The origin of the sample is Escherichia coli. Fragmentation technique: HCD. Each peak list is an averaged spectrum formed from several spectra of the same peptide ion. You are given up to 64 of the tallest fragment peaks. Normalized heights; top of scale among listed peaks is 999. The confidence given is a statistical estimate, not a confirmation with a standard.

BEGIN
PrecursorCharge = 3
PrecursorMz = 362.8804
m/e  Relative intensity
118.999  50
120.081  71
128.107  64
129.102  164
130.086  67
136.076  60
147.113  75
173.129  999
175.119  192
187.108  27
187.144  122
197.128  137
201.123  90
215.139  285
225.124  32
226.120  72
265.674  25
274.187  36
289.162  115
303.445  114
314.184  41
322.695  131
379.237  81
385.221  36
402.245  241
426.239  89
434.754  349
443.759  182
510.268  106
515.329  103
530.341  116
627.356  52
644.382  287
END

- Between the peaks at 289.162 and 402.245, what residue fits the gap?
  The gap equals 113.083 and corresponds to leucine or isoleucine (L/I), which has a residue mass of 113.084.

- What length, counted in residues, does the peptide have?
  The peptide has 9 residues.

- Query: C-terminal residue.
  Arginine, R.

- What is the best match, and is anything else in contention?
  #1 SIEINKLNR [0.99]

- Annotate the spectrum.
  175.119 -> y1 | 289.162 -> y2 | 402.245 -> y3 | 530.341 -> y4 | 265.674 -> y4^2 | 644.382 -> y5 | 322.695 -> y5^2 | 379.237 -> y6^2 | 443.759 -> y7^2 | 201.123 -> b2 | 385.221 -> y3-NH3 | 627.356 -> y5-NH3 | 314.184 -> y5-NH3^2 | 434.754 -> y7-H2O^2 | 173.129 -> a2